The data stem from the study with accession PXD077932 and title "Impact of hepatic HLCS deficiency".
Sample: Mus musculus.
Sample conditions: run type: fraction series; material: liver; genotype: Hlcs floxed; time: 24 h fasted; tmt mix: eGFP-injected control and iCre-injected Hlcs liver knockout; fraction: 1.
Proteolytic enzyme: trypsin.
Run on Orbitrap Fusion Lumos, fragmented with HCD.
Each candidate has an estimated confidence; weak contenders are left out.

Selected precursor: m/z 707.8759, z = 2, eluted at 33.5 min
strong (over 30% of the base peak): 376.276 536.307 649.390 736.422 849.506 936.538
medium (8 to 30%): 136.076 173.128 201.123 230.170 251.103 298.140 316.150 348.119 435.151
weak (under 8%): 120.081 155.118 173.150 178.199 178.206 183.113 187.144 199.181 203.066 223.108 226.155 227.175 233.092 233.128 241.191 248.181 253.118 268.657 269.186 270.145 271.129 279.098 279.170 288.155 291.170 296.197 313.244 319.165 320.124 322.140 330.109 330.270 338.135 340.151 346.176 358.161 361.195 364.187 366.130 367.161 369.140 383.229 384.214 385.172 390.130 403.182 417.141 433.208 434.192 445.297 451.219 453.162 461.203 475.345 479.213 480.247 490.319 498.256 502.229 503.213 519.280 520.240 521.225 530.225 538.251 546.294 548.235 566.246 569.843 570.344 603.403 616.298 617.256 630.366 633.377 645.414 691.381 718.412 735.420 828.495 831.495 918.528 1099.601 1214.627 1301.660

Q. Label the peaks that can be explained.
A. y1 = 376.276; y2 = 536.307; y3 = 649.390; y4 = 736.422; y5 = 849.506; y6 = 936.538; y7 = 1099.601; y8 = 1214.627; y9 = 1301.660; b2 = 201.123; b3 = 316.150; b4 = 479.213; b5 = 566.246; y2-NH3 = 519.280; y4-H2O = 718.412; y5-H2O = 831.495; y6-H2O = 918.528; b2-H2O = 183.113; b3-H2O = 298.140; b4-H2O = 461.203; b5-H2O = 548.235; a2 = 173.128; a3 = 288.155; a4 = 451.219; a5 = 538.251; internal-SD = 203.066; internal-YS-CO = 223.108; internal-YS-H2O = 233.092; internal-YS = 251.103; internal-DY = 279.098; internal-YSL-H2O = 346.176; internal-SDY-H2O = 348.119; internal-YSL = 364.187; internal-SDY = 366.130; internal-SDYS = 453.162; imm Y = 136.076; tag ion = 230.170

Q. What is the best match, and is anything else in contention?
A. LSDYSLSLC[+57.0215]K[+229.1629], 99%

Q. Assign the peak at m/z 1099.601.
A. Ion: y7. m/z: 1099.601. Corresponds to the last 7 residues (YSLSLCK), charge 1+.

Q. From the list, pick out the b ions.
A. b2, b3, b4 and b5.

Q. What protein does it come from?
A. UDP-glucuronosyltransferase (Ugt2b35, Q8BJL9), residues 119 to 128.

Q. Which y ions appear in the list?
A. y1, y2, y3, y4, y5, y6, y7, y8 and y9.